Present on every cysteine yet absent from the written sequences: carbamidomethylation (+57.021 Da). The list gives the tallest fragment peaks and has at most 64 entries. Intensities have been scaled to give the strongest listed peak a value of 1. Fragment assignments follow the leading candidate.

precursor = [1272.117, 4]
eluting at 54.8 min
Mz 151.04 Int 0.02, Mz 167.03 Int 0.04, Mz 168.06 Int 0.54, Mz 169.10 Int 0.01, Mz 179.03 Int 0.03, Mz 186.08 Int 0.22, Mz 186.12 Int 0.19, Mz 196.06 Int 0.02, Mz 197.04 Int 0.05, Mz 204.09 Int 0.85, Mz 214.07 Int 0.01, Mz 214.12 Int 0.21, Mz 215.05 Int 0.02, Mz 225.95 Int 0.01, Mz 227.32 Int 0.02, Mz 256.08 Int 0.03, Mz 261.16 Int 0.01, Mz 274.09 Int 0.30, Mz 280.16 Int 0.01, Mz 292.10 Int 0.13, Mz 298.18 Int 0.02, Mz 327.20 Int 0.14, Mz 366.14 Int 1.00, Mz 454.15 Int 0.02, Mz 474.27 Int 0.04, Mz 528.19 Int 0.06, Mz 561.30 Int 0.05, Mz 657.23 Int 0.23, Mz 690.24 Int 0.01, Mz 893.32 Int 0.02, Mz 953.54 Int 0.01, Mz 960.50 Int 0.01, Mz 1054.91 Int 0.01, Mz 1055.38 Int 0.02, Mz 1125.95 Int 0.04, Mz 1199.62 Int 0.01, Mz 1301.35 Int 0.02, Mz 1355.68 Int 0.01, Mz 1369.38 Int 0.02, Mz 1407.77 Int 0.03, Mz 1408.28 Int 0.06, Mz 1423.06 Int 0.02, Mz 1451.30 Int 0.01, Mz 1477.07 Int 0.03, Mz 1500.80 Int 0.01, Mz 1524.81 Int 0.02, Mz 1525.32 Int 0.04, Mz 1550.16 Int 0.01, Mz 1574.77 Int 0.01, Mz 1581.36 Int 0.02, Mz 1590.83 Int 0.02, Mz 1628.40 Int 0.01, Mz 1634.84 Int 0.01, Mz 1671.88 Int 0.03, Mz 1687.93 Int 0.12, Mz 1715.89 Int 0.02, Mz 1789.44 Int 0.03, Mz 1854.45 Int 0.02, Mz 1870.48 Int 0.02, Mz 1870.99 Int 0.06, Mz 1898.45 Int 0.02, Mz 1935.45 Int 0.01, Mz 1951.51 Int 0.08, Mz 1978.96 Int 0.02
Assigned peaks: nothing assigned
Proposed peptide: no peptide assigned
Neutral mass: 5084.439 Da

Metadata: Recorded for this sample: material: plasma. Digested with trypsin. Peptides were fragmented with HCD.